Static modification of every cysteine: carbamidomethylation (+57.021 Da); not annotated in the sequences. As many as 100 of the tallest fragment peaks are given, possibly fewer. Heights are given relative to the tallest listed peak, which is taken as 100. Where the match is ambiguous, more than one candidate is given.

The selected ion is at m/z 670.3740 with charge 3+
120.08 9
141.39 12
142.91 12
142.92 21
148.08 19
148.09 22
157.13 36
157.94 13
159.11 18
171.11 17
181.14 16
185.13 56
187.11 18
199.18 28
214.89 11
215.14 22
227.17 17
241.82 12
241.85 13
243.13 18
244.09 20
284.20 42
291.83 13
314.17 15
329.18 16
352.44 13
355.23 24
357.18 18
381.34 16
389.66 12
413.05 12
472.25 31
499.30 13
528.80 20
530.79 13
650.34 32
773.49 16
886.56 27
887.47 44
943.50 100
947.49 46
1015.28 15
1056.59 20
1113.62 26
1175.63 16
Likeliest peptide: IAVALEIGADLPSNHVIDR(+6) (fairly high, 90%)
Modifications: a heavy SILAC label on R19 | Calculated mass: 2008.1049 Da | Mass error: -2.3 ppm | Cleavages seen: 7 of 18 | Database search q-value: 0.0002 | Protein match: Protein arginine N-methyltransferase 5 (PRMT5, O14744) | Position in protein: 202-220 | Protein's organism: Homo sapiens | Stretches of unproven order: I1-A2, L5-I7, G8-D10, P12-D18
Ion assignments:
| m/z | ion |
|---|---|
| 157.13 | a2 |
| 181.14 | y1 |
| 185.13 | b2 |
| 244.09 | GAD internal |
| 284.20 | b3 |
| 314.17 | ALE internal |
| 355.23 | b4 |
| 357.18 | IGAD internal |
| 472.25 | y8 2+ |
| 528.80 | y9 2+ |
| 650.34 | y12 2+ |
| 943.50 | y8 |
| 1056.59 | y9 |

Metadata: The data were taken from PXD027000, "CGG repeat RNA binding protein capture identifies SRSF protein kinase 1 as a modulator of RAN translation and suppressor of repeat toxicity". Biological source: Homo sapiens. Experimental condition: strain: HEK293T; material: cells; extract: FLAG pull-down of PP7-tagged RNA. Digestion was done with trypsin. Fragmentation was carried out by HCD, with Orbitrap Fusion as the instrument.